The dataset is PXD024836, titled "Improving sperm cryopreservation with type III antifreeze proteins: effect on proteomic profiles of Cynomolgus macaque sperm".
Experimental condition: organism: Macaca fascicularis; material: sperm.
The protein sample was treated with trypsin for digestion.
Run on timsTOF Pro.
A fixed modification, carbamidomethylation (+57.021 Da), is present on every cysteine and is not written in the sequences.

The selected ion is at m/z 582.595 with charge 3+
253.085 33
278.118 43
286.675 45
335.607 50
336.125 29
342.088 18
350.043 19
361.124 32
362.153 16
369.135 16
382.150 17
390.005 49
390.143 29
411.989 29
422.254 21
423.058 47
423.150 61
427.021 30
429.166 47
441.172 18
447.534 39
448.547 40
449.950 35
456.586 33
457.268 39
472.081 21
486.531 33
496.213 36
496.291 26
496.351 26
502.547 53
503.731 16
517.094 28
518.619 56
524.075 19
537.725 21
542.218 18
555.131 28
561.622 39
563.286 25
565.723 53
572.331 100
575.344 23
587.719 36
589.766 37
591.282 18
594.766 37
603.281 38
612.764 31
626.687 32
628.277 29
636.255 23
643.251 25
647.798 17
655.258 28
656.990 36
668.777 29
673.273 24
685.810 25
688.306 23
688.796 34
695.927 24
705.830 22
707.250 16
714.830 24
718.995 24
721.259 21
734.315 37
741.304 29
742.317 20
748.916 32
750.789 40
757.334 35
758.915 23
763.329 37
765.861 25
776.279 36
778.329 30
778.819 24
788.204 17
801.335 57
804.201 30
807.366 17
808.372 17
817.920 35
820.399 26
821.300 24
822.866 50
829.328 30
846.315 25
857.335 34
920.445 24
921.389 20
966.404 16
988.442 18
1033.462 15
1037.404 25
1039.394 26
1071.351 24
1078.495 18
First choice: TDTSHHDQDHPTLNK
Certainty: good
Calculated mass: 1744.7765 Da | Bonds covered: 6 of 14 | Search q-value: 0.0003 | Neutral mass: 1744.763 Da | Stretches of unproven order: D2-T3, S4-H5, H6-D9, T12-K15
Fragment matches: 286.675: y5++; 457.268: y4-H2O; 542.218: b5; 572.331: y5; 587.719: b10++; 636.255: b11++; 705.830: y12-H2O++; 714.830: y12++; 734.315: b13-H2O++; 776.279: b7-H2O; 822.866: y14++; 1037.404: b9